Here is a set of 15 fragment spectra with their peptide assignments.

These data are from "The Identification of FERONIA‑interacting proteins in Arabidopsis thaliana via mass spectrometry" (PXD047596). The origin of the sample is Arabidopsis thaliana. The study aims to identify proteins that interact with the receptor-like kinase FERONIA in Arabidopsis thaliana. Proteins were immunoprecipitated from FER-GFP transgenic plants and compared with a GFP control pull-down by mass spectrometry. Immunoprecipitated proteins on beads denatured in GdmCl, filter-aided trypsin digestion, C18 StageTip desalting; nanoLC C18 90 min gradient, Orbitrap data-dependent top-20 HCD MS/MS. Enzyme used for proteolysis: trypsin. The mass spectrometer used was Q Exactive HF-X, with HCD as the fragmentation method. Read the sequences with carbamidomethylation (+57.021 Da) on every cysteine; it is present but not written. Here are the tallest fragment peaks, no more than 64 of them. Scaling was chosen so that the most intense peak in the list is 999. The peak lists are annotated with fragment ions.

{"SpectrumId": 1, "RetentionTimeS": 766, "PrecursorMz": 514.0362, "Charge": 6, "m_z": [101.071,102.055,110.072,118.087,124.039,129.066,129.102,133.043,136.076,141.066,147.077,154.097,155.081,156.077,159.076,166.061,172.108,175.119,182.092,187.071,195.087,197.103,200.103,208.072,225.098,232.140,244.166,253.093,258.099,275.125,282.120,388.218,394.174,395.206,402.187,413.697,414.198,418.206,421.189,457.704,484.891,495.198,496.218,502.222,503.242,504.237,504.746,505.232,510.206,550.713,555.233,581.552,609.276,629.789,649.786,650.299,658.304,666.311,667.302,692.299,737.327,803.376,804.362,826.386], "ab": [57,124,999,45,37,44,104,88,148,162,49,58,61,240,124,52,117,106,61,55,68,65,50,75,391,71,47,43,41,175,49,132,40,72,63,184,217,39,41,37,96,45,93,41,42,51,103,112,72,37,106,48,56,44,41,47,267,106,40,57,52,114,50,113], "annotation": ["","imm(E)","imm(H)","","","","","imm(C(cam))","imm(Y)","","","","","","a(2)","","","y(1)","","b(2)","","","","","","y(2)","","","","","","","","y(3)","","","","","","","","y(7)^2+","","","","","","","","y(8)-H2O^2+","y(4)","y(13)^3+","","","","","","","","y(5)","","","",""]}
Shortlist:
1. GECEHHDHVVHHDNEEEHCHCYGR, 0.90

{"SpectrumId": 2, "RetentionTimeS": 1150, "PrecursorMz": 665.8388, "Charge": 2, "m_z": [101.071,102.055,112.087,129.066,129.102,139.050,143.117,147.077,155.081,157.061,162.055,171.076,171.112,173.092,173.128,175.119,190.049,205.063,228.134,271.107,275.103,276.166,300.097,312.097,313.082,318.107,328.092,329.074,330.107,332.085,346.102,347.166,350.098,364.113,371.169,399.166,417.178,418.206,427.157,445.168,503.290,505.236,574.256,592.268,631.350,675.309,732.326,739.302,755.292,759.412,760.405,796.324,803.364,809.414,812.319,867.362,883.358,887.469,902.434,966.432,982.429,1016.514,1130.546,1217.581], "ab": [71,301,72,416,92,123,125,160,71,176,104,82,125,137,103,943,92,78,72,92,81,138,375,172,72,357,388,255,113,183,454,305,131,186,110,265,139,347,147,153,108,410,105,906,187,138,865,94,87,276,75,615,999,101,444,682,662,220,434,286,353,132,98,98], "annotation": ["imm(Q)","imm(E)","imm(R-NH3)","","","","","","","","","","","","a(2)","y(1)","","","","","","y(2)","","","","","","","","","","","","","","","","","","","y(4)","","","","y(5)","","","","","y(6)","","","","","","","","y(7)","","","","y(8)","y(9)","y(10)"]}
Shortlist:
1. ISNEQQQNLTR, 0.90

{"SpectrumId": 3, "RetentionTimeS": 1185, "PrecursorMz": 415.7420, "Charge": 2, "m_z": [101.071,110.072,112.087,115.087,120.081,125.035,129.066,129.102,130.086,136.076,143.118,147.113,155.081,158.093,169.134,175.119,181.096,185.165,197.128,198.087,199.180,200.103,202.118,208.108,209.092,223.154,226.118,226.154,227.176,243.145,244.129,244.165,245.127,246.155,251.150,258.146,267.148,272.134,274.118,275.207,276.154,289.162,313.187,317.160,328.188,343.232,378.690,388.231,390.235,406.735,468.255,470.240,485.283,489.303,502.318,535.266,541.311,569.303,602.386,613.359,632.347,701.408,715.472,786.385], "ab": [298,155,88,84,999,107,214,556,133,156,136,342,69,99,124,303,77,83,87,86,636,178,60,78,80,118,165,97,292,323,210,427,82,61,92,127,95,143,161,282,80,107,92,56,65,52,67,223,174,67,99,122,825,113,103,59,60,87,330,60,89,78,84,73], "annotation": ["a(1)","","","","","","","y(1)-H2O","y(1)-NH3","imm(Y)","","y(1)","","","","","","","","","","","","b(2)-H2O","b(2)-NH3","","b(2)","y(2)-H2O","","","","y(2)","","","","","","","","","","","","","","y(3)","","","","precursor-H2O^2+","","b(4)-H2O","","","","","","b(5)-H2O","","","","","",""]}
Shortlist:
1. QPVYVPK, 0.95

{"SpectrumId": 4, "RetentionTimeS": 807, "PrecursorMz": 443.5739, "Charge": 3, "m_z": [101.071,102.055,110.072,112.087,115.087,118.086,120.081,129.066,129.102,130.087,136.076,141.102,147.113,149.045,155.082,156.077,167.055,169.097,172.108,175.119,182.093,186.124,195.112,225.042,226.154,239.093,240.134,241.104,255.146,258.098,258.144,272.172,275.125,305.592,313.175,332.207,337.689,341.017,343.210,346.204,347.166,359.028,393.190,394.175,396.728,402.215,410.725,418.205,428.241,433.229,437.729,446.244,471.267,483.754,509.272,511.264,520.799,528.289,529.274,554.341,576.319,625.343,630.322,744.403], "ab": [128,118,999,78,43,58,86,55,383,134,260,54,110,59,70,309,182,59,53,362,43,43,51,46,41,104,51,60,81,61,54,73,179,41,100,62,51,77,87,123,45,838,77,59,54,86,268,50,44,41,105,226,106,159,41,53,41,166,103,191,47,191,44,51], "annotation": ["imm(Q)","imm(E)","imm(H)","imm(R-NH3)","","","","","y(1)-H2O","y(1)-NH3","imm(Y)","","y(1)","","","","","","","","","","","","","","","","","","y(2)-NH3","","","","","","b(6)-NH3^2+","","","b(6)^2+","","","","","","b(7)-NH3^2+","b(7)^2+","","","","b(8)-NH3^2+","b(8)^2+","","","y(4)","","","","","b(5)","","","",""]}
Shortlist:
1. RIVANHEAYQK, 0.99

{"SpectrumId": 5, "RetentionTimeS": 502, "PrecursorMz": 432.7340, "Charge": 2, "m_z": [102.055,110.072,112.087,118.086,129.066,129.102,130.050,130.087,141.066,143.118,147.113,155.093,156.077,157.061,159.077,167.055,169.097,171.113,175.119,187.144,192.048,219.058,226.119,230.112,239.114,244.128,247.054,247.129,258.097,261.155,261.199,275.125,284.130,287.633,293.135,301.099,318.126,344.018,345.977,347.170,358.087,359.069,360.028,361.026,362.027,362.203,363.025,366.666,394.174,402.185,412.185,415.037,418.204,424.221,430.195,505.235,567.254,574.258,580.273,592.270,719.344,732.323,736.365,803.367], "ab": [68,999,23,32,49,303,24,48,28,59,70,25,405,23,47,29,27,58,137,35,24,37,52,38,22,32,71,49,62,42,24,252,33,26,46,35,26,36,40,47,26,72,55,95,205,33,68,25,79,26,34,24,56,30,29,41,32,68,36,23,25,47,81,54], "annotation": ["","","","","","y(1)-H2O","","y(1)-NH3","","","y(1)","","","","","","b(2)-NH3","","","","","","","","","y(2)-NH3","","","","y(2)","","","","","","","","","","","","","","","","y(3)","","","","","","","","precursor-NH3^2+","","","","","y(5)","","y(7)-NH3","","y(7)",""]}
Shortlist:
1. KGVSMTNK, 0.90

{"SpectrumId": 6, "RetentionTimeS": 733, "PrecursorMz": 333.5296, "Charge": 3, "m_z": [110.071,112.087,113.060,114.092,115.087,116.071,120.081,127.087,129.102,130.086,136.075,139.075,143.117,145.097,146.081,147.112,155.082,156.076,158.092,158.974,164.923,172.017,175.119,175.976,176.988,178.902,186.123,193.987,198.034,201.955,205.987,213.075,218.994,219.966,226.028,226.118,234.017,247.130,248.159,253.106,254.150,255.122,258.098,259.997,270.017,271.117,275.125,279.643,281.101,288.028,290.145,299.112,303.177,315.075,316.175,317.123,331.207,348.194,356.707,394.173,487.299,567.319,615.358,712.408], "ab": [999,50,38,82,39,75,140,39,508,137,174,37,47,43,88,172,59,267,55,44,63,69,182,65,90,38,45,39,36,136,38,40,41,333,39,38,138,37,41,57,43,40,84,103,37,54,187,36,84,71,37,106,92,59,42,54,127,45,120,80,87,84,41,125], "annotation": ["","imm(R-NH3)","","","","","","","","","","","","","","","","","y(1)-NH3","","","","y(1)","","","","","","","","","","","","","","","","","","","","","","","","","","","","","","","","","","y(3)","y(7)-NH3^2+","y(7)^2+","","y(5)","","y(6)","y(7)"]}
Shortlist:
1. TGKPQGVGVR, 0.90

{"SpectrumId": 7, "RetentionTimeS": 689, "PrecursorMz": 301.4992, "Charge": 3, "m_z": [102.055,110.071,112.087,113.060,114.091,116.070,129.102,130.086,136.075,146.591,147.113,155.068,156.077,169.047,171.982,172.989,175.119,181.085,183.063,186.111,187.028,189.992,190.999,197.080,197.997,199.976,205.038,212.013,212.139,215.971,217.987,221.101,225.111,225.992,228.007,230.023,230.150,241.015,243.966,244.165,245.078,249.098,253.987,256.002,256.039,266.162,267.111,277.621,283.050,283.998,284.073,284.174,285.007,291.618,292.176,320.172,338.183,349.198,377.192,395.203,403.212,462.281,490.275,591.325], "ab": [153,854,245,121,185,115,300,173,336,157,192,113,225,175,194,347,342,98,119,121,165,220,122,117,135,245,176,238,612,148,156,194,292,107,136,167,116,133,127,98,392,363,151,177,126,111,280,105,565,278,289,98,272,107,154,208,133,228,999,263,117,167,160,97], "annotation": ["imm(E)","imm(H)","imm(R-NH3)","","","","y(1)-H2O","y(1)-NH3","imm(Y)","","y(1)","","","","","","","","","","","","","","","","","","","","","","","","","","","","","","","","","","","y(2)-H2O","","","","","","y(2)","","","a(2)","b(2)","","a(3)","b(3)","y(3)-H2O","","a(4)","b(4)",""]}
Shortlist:
1. RYGLEHK, 0.95

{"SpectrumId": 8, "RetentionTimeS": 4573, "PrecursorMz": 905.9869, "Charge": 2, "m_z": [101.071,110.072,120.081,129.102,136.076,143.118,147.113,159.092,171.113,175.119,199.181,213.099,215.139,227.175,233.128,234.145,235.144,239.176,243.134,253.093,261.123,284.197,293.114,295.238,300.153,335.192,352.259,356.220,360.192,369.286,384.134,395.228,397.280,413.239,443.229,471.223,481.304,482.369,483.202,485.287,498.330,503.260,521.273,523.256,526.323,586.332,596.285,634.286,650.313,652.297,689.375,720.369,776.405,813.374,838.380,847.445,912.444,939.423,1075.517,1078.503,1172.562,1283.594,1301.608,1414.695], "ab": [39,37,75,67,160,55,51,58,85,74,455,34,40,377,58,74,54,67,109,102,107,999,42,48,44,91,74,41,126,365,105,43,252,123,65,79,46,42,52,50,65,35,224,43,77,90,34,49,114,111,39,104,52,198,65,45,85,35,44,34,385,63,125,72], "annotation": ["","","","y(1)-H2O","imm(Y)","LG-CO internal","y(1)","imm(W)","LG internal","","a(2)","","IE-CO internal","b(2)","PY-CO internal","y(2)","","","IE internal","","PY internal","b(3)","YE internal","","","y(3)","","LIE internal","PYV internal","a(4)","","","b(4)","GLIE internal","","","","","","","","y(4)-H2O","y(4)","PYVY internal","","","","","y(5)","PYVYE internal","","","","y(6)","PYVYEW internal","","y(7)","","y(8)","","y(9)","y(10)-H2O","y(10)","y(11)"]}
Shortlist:
1. LLGLIEPYVYEWTSK, 0.99

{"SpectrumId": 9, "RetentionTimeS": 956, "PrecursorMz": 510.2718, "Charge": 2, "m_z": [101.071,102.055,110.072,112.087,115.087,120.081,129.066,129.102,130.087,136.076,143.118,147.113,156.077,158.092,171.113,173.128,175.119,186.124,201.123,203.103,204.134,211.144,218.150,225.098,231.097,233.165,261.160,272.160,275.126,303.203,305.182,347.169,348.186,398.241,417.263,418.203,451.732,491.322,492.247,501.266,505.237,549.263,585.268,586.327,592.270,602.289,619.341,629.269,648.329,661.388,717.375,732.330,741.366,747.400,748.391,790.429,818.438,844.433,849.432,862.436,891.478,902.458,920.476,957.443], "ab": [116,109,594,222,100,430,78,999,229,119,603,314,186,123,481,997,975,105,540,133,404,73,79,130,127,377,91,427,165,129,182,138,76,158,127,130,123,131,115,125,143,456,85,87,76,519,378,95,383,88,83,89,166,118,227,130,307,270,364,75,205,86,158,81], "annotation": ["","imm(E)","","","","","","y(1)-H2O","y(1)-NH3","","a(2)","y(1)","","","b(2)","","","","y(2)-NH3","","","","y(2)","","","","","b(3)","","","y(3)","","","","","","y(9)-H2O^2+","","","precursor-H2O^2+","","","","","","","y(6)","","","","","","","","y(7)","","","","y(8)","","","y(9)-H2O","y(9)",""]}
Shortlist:
1. VATESNLSAK, 0.99

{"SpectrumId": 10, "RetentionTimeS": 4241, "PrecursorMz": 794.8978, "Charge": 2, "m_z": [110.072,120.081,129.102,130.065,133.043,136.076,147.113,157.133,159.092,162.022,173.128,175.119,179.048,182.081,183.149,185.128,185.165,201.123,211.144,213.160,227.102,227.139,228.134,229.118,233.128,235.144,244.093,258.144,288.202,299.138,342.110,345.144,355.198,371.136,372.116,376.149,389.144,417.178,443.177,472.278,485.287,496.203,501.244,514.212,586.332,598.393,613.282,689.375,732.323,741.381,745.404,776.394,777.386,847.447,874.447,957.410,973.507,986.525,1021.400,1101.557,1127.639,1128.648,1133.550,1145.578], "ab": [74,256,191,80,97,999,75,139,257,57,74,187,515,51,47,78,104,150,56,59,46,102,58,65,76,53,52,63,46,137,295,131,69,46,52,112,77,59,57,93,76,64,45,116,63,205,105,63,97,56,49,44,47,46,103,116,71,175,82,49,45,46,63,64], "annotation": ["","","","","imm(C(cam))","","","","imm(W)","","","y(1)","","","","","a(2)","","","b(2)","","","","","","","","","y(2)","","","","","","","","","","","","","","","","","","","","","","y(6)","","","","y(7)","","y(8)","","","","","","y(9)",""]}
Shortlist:
1. VLNECVEAEAWLR, 0.90

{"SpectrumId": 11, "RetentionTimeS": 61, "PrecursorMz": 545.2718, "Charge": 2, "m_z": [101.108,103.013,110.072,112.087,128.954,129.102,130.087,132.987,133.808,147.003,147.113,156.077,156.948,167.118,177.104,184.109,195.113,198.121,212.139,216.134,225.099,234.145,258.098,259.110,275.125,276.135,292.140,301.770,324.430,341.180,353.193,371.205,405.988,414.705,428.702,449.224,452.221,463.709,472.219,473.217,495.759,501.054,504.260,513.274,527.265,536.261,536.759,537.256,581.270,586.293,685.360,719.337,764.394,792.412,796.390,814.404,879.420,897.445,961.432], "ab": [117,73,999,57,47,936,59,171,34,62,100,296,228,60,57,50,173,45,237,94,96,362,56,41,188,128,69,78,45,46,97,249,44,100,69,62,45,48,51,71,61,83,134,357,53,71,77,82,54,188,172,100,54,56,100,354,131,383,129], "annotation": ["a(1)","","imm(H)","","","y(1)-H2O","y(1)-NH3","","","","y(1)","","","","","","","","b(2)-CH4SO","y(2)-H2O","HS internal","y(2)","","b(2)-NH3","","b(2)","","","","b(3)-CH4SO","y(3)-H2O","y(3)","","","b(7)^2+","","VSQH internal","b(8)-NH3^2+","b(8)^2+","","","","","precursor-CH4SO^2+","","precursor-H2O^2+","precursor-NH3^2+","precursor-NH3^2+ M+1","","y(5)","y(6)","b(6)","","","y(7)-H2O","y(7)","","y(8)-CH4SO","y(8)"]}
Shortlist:
1. KM[Oxidation]EVSQHSK, 0.99

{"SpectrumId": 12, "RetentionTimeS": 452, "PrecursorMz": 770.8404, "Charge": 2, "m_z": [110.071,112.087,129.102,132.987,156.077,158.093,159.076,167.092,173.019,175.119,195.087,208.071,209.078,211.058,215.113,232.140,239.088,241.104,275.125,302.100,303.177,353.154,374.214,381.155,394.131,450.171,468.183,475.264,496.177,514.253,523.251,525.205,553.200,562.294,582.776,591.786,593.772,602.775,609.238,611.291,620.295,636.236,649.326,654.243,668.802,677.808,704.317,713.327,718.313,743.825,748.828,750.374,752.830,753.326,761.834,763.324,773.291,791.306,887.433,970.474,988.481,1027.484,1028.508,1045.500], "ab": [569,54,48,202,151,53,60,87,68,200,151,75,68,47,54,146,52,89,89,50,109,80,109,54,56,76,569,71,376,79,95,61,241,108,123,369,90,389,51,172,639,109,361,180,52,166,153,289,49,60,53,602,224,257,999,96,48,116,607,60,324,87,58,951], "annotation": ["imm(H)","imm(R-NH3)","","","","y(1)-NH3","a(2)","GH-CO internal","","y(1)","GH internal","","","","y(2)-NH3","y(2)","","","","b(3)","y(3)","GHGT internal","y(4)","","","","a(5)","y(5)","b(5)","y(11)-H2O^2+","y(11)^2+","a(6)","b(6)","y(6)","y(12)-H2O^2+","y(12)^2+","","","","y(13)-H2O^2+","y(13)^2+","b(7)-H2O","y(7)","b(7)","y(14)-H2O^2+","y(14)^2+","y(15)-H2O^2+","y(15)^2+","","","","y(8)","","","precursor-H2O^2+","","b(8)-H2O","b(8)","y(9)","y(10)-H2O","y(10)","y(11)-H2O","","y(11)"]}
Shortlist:
1. DADGHGTHTSSTAAGR, 0.99

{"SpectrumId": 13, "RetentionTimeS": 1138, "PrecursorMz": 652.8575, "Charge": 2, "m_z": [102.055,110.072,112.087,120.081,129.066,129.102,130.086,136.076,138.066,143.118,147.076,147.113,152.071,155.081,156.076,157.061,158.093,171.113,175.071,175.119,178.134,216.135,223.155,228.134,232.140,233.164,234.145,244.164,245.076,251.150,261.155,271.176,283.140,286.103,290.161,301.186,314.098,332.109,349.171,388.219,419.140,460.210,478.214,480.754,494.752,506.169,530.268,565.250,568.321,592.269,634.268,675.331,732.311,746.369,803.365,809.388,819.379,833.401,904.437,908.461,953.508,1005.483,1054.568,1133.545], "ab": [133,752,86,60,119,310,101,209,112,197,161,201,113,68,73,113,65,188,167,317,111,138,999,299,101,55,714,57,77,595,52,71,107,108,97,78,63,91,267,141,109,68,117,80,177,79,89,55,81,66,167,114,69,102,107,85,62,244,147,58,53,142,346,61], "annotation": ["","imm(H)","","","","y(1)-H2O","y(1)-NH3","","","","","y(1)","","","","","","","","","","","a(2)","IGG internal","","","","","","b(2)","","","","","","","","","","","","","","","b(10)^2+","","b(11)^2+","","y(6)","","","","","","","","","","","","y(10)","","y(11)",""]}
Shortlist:
1. HITGTNIGGHAVK, 0.99

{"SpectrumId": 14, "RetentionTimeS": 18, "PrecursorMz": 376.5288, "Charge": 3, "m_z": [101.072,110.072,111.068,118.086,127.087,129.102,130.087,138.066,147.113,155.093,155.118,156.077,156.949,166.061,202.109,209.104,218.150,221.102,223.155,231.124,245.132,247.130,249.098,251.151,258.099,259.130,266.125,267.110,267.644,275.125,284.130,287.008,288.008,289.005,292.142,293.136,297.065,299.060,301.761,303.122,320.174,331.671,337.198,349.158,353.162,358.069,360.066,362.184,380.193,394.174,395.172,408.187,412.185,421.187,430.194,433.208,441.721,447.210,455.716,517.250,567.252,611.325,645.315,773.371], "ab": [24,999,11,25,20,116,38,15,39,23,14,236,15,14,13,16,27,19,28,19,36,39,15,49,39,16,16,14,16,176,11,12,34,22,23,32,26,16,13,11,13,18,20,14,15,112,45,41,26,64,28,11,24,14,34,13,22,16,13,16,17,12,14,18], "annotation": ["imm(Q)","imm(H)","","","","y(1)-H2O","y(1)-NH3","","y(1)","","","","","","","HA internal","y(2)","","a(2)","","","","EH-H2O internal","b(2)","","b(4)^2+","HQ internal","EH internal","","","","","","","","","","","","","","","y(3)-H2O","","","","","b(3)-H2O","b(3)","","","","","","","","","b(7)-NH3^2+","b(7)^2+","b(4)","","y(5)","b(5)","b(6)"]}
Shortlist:
1. HLEHQQHAK, 0.99

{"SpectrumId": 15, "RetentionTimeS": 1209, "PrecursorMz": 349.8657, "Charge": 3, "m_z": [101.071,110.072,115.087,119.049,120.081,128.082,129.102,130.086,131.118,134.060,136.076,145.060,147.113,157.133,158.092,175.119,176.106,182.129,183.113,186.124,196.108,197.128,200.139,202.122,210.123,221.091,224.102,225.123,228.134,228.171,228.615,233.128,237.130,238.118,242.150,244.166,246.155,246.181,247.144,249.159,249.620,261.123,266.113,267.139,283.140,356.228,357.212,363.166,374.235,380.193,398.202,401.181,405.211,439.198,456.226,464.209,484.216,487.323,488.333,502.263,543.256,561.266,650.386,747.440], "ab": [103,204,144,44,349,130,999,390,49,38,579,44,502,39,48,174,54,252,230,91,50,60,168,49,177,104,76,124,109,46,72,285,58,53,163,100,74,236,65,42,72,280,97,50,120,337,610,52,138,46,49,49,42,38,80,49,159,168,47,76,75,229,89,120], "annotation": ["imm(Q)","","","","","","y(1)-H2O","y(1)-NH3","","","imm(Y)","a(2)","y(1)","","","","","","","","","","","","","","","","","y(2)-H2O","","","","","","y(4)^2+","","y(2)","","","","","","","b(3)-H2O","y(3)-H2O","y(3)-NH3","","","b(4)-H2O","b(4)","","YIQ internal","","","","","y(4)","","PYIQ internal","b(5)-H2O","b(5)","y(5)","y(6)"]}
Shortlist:
1. DGKPYIQVK, 0.99